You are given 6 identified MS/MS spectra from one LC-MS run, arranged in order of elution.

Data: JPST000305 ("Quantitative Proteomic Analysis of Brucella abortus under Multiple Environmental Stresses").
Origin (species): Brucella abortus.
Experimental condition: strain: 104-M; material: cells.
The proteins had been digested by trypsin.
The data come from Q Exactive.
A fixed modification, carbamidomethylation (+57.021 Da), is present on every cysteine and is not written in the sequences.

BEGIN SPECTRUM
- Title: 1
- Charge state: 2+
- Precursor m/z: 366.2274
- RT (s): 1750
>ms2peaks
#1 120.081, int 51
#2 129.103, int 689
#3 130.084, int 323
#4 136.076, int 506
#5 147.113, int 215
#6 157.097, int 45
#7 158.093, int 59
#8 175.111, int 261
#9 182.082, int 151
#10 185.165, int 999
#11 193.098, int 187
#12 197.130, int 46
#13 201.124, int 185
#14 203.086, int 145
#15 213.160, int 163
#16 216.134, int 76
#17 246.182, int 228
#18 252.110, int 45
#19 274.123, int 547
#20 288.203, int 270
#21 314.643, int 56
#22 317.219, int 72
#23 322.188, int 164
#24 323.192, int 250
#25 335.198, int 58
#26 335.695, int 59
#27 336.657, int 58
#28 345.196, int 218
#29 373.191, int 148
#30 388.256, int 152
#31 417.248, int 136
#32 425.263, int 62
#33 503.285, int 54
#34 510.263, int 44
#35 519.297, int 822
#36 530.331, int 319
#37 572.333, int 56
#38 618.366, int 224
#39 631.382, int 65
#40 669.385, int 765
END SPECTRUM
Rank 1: LVMAAVK [confident]
Matched intensity: 51%
Peak annotations:
y1-H2O	129.103
y1-NH3	130.084
y1	147.113
a2	185.165
b2	213.160
y2	246.182
internal MAA	274.123
y3	317.219
internal VMAA	373.191
y4	388.256
y5	519.297
y6	618.366

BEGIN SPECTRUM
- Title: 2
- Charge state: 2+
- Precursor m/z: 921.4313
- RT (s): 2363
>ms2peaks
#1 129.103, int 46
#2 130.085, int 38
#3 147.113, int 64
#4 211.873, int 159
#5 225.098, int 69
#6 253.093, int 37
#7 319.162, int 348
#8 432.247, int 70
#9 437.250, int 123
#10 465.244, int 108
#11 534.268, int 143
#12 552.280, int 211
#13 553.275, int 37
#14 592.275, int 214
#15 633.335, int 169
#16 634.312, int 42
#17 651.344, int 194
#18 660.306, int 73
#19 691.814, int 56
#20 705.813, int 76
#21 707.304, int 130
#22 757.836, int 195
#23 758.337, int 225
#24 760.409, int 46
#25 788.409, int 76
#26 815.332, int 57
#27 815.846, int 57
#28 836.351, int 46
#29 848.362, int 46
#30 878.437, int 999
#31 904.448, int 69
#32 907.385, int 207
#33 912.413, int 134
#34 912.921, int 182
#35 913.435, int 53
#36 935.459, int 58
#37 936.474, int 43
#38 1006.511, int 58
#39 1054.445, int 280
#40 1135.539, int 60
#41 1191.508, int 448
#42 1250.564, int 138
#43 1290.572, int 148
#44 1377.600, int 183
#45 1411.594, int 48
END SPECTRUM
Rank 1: VLDHSVHFAEDCIGDK [confident]
Matched intensity: 73%
Peak annotations:
y1-H2O	129.103
y1-NH3	130.085
y1	147.113
internal HS	225.098
internal DH	253.093
y3	319.162
y4	432.247
a4	437.250
b4	465.244
b5-H2O	534.268
b5	552.280
y5	592.275
b6-H2O	633.335
b6	651.344
b12(2+)	705.813
y6	707.304
y13(2+)	757.836
y13(2+) 13C	758.337
a7	760.409
b7	788.409
y7	836.351
b15(2+)	848.362
y8	907.385
precursor-H2O(2+)	912.413
precursor-NH3(2+)	912.921
b8	935.459
b9	1006.511
y9	1054.445
b10	1135.539
y10	1191.508
b11	1250.564
y11	1290.572
y12	1377.600

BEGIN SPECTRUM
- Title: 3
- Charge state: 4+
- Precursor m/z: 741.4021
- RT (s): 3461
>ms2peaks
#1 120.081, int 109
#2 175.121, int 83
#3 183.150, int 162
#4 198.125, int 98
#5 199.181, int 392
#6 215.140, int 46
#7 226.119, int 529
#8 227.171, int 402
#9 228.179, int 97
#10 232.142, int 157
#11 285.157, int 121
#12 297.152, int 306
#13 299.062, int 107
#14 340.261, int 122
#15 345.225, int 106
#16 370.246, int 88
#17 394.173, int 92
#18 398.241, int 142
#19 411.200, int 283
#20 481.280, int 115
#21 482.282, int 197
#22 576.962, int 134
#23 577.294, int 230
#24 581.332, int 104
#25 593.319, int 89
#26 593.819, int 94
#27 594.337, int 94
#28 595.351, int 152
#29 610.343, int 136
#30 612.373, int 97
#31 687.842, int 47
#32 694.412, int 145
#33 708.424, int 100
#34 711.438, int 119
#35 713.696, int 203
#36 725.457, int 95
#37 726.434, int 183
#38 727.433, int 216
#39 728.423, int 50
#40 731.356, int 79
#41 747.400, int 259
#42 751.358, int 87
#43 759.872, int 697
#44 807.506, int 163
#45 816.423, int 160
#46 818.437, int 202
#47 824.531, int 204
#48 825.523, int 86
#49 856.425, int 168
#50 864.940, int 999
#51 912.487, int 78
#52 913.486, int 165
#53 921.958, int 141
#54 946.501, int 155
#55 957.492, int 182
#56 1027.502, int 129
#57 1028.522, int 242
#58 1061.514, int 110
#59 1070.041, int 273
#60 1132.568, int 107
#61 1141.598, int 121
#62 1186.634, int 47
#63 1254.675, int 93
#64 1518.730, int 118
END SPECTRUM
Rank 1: ILGNITLVPQANPIGSNQWQAHQHLGR [confident]
Matched intensity: 69%
Peak annotations:
y1	175.121
internal PQ-CO	198.125
a2	199.181
internal IT	215.140
internal PQ	226.119
y2	232.142
internal LGN	285.157
y3	345.225
a4	370.246
b4	398.241
internal PQAN	411.200
y4	482.282
y15(3+)	576.962
y15(3+) 13C	577.294
y5-NH3	593.319
b6-NH3	595.351
y5	610.343
b6	612.373
y11(2+)	687.842
b7-NH3	708.424
y19(3+)	713.696
b7	725.457
y12(2+)	731.356
y6	747.400
y13-NH3(2+)	751.358
y13(2+)	759.872
b8-NH3	807.506
y14(2+)	816.423
y7	818.437
b8	824.531
y15-NH3(2+)	856.425
y15(2+)	864.940
y16(2+)	921.958
y8	946.501
y17(2+)	957.492
y19-NH3(2+)	1061.514
y19(2+)	1070.041
y9	1132.568
y13	1518.730

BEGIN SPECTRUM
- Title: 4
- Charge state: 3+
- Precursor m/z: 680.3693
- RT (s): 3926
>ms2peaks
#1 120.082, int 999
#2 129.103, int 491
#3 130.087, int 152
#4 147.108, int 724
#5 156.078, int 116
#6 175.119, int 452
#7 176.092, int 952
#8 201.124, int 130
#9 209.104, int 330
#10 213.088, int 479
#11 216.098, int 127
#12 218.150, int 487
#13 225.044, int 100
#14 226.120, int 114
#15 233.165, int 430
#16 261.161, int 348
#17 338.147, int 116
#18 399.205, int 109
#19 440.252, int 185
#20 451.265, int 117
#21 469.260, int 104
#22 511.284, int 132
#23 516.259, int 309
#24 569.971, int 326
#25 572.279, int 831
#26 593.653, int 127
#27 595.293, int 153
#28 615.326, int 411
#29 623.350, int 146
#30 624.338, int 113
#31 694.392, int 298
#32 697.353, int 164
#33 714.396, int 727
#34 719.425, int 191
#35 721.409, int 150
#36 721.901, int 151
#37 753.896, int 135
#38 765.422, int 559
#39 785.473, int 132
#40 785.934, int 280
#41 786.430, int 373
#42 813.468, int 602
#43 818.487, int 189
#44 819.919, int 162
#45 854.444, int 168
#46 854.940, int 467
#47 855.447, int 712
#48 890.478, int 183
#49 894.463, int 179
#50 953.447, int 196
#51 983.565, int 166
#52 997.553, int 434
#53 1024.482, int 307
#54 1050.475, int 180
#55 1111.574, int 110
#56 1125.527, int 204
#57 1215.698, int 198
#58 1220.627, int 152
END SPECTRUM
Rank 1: LFAHEWAGIRPDIMAIAK [fairly confident]
Matched intensity: 38%
Peak annotations:
immonium F	120.082
y1-H2O	129.103
y1-NH3	130.087
y2-NH3	201.124
y2	218.150
a2	233.165
b2	261.161
internal AHE	338.147
b4	469.260
y15(3+)	569.971
y16(3+)	593.653
b12(2+)	697.353
y13(2+)	721.409
b13(2+)	753.896
y14(2+)	785.934
y14(2+) 13C	786.430
y15(2+)	854.444
b15(2+)	854.940
b15(2+) 13C	855.447
y9-NH3	997.553

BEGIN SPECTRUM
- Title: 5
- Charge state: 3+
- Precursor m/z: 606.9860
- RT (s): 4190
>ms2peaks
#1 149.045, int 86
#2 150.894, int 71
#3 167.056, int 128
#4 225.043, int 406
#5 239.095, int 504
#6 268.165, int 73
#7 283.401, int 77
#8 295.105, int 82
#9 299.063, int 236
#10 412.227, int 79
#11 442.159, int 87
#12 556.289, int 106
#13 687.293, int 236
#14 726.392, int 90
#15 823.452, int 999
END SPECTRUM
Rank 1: QSAGDIDPVIPGLYAFR [fairly confident]
Matched intensity: 51%
Peak annotations:
internal IPG	268.165
y7(2+)	412.227
b5-NH3	442.159
y4	556.289
b7	687.293
y6	726.392
y7	823.452

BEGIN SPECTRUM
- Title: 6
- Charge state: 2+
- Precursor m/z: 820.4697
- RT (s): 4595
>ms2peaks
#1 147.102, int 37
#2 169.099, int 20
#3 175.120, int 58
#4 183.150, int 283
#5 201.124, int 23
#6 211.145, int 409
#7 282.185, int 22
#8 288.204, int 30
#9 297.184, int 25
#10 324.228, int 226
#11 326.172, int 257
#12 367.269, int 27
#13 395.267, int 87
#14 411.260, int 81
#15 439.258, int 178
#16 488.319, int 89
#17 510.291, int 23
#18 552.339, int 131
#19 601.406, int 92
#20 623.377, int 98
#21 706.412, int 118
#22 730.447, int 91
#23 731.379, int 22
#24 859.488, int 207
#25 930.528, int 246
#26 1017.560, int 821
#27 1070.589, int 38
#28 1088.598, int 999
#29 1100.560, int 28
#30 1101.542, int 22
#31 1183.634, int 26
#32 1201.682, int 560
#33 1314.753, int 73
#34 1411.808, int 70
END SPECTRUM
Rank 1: LDPLLASAEELSILR [confident]
Matched intensity: 95%
Peak annotations:
y1	175.120
internal PL-CO	183.150
a2	201.124
internal PL	211.145
y2	288.204
internal PLL	324.228
b3	326.172
internal PLLA	395.267
a4	411.260
b4	439.258
y4	488.319
b5	552.339
y5	601.406
b6	623.377
y13(2+)	706.412
y6	730.447
y7	859.488
y8	930.528
y9	1017.560
y10-H2O	1070.589
y10	1088.598
y11	1201.682
y12	1314.753
y13	1411.808